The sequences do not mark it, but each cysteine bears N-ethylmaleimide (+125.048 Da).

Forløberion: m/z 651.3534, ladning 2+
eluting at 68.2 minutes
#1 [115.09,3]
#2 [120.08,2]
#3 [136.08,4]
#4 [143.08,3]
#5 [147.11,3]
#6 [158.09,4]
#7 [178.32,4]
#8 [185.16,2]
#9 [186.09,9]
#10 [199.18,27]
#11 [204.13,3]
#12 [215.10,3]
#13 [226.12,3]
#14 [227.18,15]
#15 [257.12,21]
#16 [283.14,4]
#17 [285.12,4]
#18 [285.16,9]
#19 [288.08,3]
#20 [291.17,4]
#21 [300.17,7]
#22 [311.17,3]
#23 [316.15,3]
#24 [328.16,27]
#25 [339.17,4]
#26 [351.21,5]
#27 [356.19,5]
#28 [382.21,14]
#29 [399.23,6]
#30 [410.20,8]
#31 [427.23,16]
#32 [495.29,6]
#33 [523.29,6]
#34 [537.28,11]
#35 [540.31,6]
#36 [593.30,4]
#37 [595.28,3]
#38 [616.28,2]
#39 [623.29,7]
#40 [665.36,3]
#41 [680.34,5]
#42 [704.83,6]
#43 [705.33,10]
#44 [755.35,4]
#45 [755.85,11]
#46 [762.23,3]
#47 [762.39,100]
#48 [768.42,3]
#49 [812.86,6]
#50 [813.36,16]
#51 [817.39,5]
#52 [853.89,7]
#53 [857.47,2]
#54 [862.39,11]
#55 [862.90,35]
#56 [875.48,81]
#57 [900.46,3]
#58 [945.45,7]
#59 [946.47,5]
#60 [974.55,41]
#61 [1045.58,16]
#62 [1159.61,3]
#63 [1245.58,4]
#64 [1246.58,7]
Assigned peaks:
* 115.09 = a2
* 120.08 = immonium F
* 143.08 = b2
* 147.11 = y1
* 158.09 = int AN-CO
* 186.09 = int AN
* 226.12 = int PQ
* 257.12 = b3
* 285.16 = int NAV
* 300.17 = a4
* 328.16 = b4
* 351.21 = y3
* 356.19 = int ANAV
* 399.23 = a5
* 410.20 = b5-NH3
* 427.23 = b5
* 523.29 = y9(2+)
* 537.28 = y4
* 540.31 = b6
* 616.28 = int PQWGF
* 762.39 = y6
* 875.48 = y7
* 974.55 = y8
* 1045.58 = y9
Peptide call: AANAVLPQWGFK
Posterior probability: 99%
Modifications: none
Formula: C62H92N16O15
Theoretical neutral mass: 1300.6928 Da
Matched intensity: 59%
Backbone bonds with an ion: 8 of 11
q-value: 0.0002
Likely also present: IIVDTYGGWGAHGGGAFSGK, 3+, precursor 650.65. Ions: y2 204.13, b2 227.18, y3 291.17, y8 680.34, y9 817.39, y11 945.45, y14 1245.58

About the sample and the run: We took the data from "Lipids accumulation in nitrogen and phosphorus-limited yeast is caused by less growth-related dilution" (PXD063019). Species in the dataset: Yarrowia lipolytica and Rhodotorula toruloides. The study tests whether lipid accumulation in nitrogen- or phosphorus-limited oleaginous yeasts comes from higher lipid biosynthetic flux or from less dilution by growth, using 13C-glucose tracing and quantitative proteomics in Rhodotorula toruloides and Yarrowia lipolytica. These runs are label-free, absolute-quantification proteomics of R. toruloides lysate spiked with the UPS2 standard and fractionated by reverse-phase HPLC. Sample details: strain: IFO0880; material: cells; method: label-free data-dependent acquisition, Orbitrap Fusion Lumos. Peptides were produced with trypsin as the protease. Method used for fragmentation: HCD.